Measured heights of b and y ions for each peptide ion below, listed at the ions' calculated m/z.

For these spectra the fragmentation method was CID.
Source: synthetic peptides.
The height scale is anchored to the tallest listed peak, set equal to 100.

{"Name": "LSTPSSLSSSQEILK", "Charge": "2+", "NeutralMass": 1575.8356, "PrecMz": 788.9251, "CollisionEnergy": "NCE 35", "mz": [1430.737,1376.727,1317.653,1275.679,1204.569,1178.626,1091.594,1075.527,1004.562,891.478,804.446,773.404,732.383,717.414,688.867,686.372,638.343,630.382,573.288,502.324,486.256,373.281,260.197], "I": [3,1,2,18,2,3,7,1,9,32,13,2,3,6,43,3,100,4,1,4,2,2,2], "annotation": ["b14","y13","b13","y12","b12","y11","y10","b11","y9","y8","y7","b8","y14 2+","y6","y13 2+","b7","y12 2+","y5","b6","y4","b5","y3","y2"]}

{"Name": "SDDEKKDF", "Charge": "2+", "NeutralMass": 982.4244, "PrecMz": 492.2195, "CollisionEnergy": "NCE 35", "mz": [896.400,818.353,781.373,703.326,666.346,575.231,537.303,448.703,447.136,409.208,391.190,352.167,333.676,318.093,281.113,203.066,166.086], "I": [1,17,25,13,18,2,25,25,10,55,100,4,12,19,9,17,11], "annotation": ["y7","b7","y6","b6","y5","b5","y4","y7 2+","b4","y3","y6 2+","b6 2+","y5 2+","b3","y2","b2","y1"]}

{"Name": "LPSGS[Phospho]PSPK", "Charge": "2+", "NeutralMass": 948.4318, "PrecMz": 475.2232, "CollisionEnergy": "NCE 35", "mz": [836.355,739.302,706.281,652.270,595.249,522.196,428.250,418.681,370.155,355.198,298.176,244.166,211.144], "I": [7,24,4,3,1,7,28,100,12,1,1,11,10], "annotation": ["y8","y7","b7","y6","y5","b5","y4","y8 2+","y7 2+","b4","b3","y2","b2"]}

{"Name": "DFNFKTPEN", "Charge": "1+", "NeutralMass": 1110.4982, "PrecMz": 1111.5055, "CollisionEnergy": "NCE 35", "mz": [996.479,979.452,850.409,849.410,753.357,735.367,652.309,588.299,524.214,460.204,377.146,359.156], "I": [12,18,2,2,100,11,12,4,26,3,7,1], "annotation": ["y8","b8","b7","y7","b6","y6","b5","y5","b4","y4","b3","y3"]}

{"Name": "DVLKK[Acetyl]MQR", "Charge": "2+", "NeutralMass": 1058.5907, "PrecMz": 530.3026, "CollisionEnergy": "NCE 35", "mz": [885.486,845.503,757.428,732.419,626.387,604.324,472.789,456.282,443.247,434.218,423.255,366.713,328.187,303.178,215.103,175.119], "I": [6,23,5,48,11,92,62,5,3,30,100,27,7,9,20,5], "annotation": ["b7","y6","b6","y5","b5","y4","y7 2+","b4","b7 2+","y3","y6 2+","y5 2+","b3","y2","b2","y1"]}

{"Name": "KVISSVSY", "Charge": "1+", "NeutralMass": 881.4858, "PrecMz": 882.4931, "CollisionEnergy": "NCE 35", "mz": [754.398,701.419,655.330,614.387,542.246,515.319,455.214,428.287,368.182,341.255,269.113], "I": [2,45,8,100,3,10,1,7,1,12,2], "annotation": ["y7","b7","y6","b6","y5","b5","y4","b4","y3","b3","y2"]}

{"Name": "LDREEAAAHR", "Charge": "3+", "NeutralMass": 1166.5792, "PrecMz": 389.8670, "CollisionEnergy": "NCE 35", "mz": [856.416,785.379,714.342,654.332,643.305,527.755,525.289,514.262,497.241,470.241,454.252,428.712,385.219,383.215,357.674,327.670,322.156,312.178,263.148,257.635,229.118,227.630,193.113,192.111,175.119,156.593], "I": [2,6,14,2,15,37,9,4,6,14,33,1,1,100,14,2,7,39,18,2,3,16,1,9,7,7], "annotation": ["b8","b7","b6","y6","b5","y9 2+","y5","b4","b9 2+","y8 2+","y4","b8 2+","b3","y3","b6 2+","y6 2+","b5 2+","y2","y5 2+","b4 2+","b2","y4 2+","b3 2+","y3 2+","y1","y2 2+"]}

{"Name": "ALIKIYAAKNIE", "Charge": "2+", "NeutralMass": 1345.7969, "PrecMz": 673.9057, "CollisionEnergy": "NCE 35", "mz": [1199.751,1162.683,1086.667,1049.599,972.624,921.504,844.529,808.420,773.492,702.455,645.357,638.387,600.379,581.845,574.320,543.837,539.392,525.303,503.282,486.816,461.256,426.307,422.768,404.714,387.250,375.187,298.213,261.145], "I": [1,3,9,13,31,43,61,70,30,33,39,15,100,28,31,36,52,30,26,17,2,20,1,1,2,4,10,5], "annotation": ["b11","y10","b10","y9","b9","y8","b8","y7","b7","b6","y6","y11 2+","b11 2+","y10 2+","y5","b10 2+","b5","y9 2+","y4","b9 2+","y8 2+","b4","b8 2+","y7 2+","b7 2+","y3","b3","y2"]}

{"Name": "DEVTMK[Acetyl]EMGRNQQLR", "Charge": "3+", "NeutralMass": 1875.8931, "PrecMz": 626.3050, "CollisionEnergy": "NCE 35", "mz": [1063.443,1006.422,881.440,875.382,851.898,816.919,814.464,795.356,767.385,746.339,731.327,716.861,667.297,658.363,651.341,610.276,576.233,566.288,544.320,532.225,501.767,445.193,436.246,416.262,407.736,344.145,288.203,245.077], "I": [1,2,2,1,6,66,2,3,100,1,2,22,1,3,16,3,2,8,1,1,3,5,7,2,4,9,1,19], "annotation": ["b9","b8","y14 2+","b7","b14 2+","y13 2+","y6","b13 2+","y12 2+","b6","b12 2+","y11 2+","b11 2+","y5","y10 2+","b10 2+","b5","y9 2+","y4","b9 2+","y8 2+","b4","y7 2+","y3","y6 2+","b3","y2","b2"]}

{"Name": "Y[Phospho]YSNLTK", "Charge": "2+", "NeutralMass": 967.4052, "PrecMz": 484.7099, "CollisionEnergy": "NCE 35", "mz": [822.307,721.259,608.175,562.320,494.132,475.287,407.100,361.245,248.160,147.113], "I": [7,14,6,100,3,58,54,6,14,5], "annotation": ["b6","b5","b4","y5","b3","y4","b2","y3","y2","y1"]}

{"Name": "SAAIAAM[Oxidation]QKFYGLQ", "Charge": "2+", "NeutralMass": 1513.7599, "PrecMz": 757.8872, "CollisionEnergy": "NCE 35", "mz": [1368.698,1255.614,1198.593,1172.577,1101.540,1035.529,1030.503,888.461,883.467,714.371,684.853,678.853,643.334,632.307,628.311,627.314,599.800,586.792,518.268,485.272,480.245,414.235,343.198,317.182,260.160,230.114], "I": [27,14,39,11,9,28,7,8,5,3,100,5,7,4,45,6,5,1,2,6,11,5,4,7,3,2], "annotation": ["b13","b12","b11","y10","y9","b10","y8","b9","y7","y13 2+","b13 2+","y12 2+","y11 2+","b7","b12 2+","y5","b11 2+","y10 2+","b10 2+","b6","y4","b5","b4","y3","y2","b3"]}

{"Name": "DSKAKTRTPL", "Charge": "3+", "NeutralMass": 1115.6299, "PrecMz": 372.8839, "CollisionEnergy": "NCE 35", "mz": [587.351,530.293,501.309,493.275,486.303,457.793,444.749,402.198,393.745,358.227,294.179,229.155,203.066], "I": [17,11,39,22,6,56,17,6,50,100,6,17,11], "annotation": ["y5","b5","y9 2+","b9 2+","y4","y8 2+","b8 2+","b4","y7 2+","y6 2+","y5 2+","y2","b2"]}

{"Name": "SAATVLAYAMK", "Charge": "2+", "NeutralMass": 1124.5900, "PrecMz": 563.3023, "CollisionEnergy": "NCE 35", "mz": [979.492,967.528,896.491,848.451,795.443,777.414,696.375,614.351,583.291,543.314,519.786,512.254,484.268,448.749,430.230,398.225,349.190,348.691,331.161,278.153,230.114], "I": [18,31,24,8,32,10,100,27,41,23,7,49,13,3,27,3,17,1,13,10,7], "annotation": ["b10","y9","y8","b9","y7","b8","y6","b7","y5","b6","y10 2+","y4","y9 2+","y8 2+","b5","y7 2+","y3","y6 2+","b4","y2","b3"]}